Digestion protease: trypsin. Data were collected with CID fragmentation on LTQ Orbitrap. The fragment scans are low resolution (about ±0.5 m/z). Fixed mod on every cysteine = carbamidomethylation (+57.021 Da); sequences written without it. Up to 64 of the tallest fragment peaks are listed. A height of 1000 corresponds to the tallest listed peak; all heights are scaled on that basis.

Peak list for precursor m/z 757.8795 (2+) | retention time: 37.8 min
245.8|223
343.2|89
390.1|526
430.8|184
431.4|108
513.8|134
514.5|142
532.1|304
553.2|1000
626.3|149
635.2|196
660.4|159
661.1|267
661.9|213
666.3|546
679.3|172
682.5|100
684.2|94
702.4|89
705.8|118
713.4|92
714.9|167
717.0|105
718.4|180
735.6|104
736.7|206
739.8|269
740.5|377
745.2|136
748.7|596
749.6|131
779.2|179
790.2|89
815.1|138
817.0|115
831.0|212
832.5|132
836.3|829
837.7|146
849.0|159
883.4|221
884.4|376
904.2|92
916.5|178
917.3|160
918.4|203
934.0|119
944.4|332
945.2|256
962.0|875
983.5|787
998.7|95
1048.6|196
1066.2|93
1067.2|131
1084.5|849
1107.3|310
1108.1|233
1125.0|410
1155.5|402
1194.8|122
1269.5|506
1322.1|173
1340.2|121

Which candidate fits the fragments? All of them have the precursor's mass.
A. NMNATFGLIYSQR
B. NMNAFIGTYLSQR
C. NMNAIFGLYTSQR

Option A, NMNATFGLIYSQR. How many b and y ions does each candidate match? 18 for A, 11 for B and 9 for C.

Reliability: 0.99
Peak assignments: b2 = 245.8, y3 = 390.1, b5 = 532.1, y4 = 553.2, y11²⁺ = 635.2, b6-H2O = 661.1, y5 = 666.3, b6 = 679.3, parent-H2O²⁺ = 748.7, y7 = 836.3, b9-H2O = 944.4, y8 = 983.5, y9 = 1084.5, y10 = 1155.5, y11 = 1269.5